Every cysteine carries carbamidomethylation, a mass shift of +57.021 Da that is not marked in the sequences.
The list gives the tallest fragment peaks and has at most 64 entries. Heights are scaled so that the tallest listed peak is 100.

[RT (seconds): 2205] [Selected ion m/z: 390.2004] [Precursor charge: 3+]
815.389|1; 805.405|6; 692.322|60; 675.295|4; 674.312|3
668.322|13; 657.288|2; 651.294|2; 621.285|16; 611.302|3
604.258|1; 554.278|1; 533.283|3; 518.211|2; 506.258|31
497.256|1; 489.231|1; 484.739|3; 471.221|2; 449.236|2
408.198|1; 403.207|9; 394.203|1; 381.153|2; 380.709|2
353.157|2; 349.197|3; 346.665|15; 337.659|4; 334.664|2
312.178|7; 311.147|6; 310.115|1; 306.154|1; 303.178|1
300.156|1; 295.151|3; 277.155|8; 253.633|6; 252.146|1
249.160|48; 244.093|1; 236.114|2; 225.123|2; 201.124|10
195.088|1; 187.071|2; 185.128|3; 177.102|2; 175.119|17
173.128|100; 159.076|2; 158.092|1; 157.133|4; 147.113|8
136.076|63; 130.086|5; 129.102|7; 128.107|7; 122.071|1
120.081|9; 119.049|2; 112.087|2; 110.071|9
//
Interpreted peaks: 175.119 y1 +R, 312.178 y2 +H, 449.236 y3 +H, 225.123 y3^2, 506.258 y4 +G, 253.633 y4^2, 621.285 y5 +D, 311.147 y5^2, 692.322 y6 +A, 346.665 y6^2, 805.405 y7 +I, 403.207 y7^2, 484.739 y8^2 +Y, 201.124 b2 +SI, 158.092 y1-17, 295.151 y2-17, 489.231 y4-17, 604.258 y5-17, 674.312 y6-18, 675.295 y6-17, 337.659 y6-18^2, 394.203 y7-18^2, 173.128 a2, 157.133 int(IA-28), 159.076 int(AD-28), 185.128 int(IA), 187.071 int(AD), 195.088 int(GH), 244.093 int(ADG), 249.160 int(IY-28), 277.155 int(IY), 300.156 int(IAD), 310.115 int(DGH), 381.153 int(ADGH), 110.071 imm H, 112.087 imm R-17, 136.076 imm Y
Top hit: SIYIADGHHR (99%)
Modified residues: none
Calculated mass: 1167.5785 Da
Mass error: +0.7 ppm
Share of listed intensity explained: 84%
Bond coverage: 8 of 9
Organism: Dehalobacter restrictus

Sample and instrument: Proteolytic enzyme: trypsin. Fragmentation: HCD; instrument: Orbitrap Exploris 480.